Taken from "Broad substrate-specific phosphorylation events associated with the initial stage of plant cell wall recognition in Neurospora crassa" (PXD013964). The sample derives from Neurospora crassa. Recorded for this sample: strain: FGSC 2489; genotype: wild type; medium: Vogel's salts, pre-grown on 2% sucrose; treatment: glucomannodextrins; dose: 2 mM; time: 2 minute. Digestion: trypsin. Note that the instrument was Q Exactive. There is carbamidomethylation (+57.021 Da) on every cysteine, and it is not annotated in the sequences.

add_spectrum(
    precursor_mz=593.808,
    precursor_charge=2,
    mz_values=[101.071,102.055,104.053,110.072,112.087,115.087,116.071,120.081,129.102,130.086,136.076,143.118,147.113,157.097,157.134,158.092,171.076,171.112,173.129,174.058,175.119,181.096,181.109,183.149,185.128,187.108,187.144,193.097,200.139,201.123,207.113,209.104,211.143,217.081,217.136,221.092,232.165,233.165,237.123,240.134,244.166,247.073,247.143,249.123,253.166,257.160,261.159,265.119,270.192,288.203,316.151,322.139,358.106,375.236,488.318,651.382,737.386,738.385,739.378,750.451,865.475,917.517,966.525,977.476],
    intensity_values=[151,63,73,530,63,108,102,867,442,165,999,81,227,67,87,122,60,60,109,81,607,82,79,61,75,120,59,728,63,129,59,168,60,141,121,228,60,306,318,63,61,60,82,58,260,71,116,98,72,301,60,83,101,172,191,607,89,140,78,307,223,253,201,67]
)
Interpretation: GYTDVYITVR
Confidence: 0.99
Chemical formula: C54H83N13O17; Backbone bonds with an ion: 7 of 9; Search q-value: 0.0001; From protein: Carboxypeptidase s (NCU11129, A7UWJ0); Location: 293-302; Protein's organism: Neurospora crassa
Identified fragments:
- 175.119: y1
- 375.236: y3
- 488.318: y4
- 651.382: y5
- 750.451: y6
- 865.475: y7
- 966.525: y8
- 221.092: b2
- 322.139: b3
- 158.092: y1-NH3
- 257.160: y2-NH3
- 193.097: a2
- 316.151: TDV internal
- 112.087: R-NH3 immonium
- 136.076: Y immonium